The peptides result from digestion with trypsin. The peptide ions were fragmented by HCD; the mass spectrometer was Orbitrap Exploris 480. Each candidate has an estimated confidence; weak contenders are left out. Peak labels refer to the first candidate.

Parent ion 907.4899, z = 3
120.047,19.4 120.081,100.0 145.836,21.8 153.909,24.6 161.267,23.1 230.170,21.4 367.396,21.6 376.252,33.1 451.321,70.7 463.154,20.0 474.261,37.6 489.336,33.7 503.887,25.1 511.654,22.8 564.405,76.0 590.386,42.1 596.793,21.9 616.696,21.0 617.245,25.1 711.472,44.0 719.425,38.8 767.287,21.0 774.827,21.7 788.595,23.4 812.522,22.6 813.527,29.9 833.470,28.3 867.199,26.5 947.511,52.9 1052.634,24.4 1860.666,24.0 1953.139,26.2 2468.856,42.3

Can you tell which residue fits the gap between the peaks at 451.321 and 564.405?
Taking the difference yields 113.084, in agreement with leucine or isoleucine (L/I), residue mass 113.084.

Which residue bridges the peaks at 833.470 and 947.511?
Gap 114.041: asparagine (N), residue mass 114.043.

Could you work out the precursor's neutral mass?
2719.448 Da, obtained as 3 × (m/z − 1.00728).

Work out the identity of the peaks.
ion	m/z
y1	451.32
y2	564.41
y3	711.47
y4	812.52
b1	376.25
b2	489.34
b3	590.39
b4	719.43
b5	833.47
b6	947.51
F immonium	120.08

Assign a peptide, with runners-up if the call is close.
[+304.2071]-ALTENNFDDTIAEGITFIK[+304.2071] [almost certain]

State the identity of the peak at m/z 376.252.
The peak at m/z 376.252 is b1: the first residue (A), charge 1+.

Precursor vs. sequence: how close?
We calculate m/z 907.4928, so the error is -3.2 ppm.